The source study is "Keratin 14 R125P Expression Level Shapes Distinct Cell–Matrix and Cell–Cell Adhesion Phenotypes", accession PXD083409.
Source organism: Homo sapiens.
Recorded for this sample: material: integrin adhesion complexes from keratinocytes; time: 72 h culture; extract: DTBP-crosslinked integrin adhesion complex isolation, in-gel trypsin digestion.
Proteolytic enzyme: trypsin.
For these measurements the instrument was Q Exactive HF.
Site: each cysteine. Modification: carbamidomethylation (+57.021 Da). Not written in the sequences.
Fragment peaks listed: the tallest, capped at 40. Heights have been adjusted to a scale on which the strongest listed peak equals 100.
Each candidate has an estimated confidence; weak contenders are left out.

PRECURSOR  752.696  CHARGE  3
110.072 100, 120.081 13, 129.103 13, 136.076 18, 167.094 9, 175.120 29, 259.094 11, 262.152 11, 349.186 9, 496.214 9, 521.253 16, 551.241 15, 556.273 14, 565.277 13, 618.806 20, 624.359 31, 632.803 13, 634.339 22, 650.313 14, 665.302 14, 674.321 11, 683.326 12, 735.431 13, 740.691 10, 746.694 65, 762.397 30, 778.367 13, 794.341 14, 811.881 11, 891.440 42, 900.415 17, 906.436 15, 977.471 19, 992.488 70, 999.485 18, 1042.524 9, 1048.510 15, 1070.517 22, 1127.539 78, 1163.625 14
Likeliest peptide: [Formyl]-TEELNREVAGHTEQLQMSR
Confidence in the match: 0.85
Mods: formylation on the N-terminus
Calculated mass: 2255.0601 Da
Share of listed intensity explained: 70%
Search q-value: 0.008
Taxon: Homo sapiens
Residues the ladder does not order: T1-E2, E3-E7, Q16-M17
Peaks accounted for:
ion	m/z
Imm-H	110.072
y1	175.120
b2	259.094
y2	262.152
internal HTEQ	496.214
y4	521.253
y9-H2O²⁺	556.273
y9²⁺	565.277
b11²⁺	632.803
y5	634.339
b12-H2O²⁺	674.321
b12²⁺	683.326
prec-H2O³⁺	746.694
y6	762.397
b14²⁺	811.881
y7	891.440
b7	900.415
y8	992.488
b8	999.485
a9	1042.524
b9	1070.517
b10	1127.539